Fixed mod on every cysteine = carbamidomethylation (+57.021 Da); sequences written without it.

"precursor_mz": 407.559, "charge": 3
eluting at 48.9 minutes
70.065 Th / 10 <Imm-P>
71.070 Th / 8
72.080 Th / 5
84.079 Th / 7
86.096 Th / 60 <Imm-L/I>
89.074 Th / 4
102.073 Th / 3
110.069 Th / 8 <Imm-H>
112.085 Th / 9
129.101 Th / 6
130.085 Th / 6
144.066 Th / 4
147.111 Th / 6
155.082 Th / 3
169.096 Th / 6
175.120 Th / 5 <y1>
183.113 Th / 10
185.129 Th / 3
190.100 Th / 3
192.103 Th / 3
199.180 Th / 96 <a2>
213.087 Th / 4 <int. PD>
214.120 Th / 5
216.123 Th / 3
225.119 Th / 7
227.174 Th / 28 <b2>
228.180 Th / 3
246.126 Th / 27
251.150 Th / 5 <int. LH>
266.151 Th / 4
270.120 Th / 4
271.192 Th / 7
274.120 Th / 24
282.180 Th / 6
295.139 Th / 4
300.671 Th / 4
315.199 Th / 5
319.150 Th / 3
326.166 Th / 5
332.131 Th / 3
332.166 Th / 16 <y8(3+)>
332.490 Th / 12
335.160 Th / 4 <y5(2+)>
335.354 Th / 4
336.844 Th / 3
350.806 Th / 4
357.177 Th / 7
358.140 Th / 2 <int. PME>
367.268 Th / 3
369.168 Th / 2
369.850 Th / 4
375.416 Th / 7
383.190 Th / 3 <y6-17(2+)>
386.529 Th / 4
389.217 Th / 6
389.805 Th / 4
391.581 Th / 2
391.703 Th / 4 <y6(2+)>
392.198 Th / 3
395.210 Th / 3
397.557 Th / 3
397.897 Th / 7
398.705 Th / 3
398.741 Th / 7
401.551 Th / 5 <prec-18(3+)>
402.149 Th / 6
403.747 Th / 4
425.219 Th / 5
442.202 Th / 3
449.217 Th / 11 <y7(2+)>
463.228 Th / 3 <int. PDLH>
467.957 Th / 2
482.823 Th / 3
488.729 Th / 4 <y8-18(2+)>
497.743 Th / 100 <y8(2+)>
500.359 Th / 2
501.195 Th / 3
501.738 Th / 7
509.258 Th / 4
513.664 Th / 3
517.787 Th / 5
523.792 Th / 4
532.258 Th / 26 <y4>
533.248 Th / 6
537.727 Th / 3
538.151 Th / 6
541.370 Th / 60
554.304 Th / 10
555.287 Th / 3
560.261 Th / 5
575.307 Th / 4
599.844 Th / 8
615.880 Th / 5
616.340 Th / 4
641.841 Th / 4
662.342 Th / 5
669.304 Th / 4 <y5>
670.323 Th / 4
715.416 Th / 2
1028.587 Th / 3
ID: LLPDLHPMER (good)
Formula: C54H89N15O15S; Calculated mass: 1219.6383 Da; Intensity explained: 46%; Cleavages seen: 6 of 9; Neutral mass: 1219.655 Da

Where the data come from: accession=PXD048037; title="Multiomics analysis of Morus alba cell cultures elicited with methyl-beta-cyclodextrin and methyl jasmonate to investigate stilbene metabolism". Origin (species): Morus alba. Morus alba cell suspension cultures were elicited with methyl-beta-cyclodextrin plus methyl jasmonate to study stilbene biosynthesis. Elicited and control cultures were sampled over a time course, and label-free proteomics was run at 24, 48 and 72 hours alongside RNA-seq used to reannotate the genome. Sample details: material: suspension culture cells; extract: total protein, phenol extraction, tryptic digest. Proteins were proteolysed with trypsin. Acquisition: CID on 6550 iFunnel Q-TOF LC/MS.